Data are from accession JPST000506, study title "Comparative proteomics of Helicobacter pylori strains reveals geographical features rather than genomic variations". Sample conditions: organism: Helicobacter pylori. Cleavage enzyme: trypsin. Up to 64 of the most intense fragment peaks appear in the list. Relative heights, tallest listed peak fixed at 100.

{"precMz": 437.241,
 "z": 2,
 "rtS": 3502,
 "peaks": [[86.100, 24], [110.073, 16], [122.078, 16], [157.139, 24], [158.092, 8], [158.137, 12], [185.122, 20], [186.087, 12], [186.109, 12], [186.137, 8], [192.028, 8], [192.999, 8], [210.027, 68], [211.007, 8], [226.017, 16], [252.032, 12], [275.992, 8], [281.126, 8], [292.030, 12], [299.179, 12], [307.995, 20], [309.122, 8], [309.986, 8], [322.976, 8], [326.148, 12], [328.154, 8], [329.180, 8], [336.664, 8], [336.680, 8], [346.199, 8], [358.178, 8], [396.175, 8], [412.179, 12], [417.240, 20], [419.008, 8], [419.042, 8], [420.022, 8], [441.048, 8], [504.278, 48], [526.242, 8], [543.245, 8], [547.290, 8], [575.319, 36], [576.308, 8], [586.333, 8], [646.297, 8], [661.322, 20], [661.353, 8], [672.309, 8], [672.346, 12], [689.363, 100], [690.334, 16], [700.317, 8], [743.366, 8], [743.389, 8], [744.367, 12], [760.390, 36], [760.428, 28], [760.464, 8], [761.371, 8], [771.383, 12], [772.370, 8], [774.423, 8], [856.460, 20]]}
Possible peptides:
- LANASAQAK: more likely than not, 75%
- IANASAQAK: less likely, 25%
These differ only by I and L, which have the same mass.
Observed mass: 872.467 Da
Labelled peaks for the leading candidate: 689.363 -> y7; 504.278 -> y5; 575.319 -> y6; 760.390 -> y8; 86.100 -> a1; 157.139 -> a2; 185.122 -> b2; 417.240 -> y4; 299.179 -> b3; 672.346 -> y7-NH3; 329.180 -> y3-NH3; 336.664 -> y7-NH3²⁺; 346.199 -> y3; 743.366 -> y8-NH3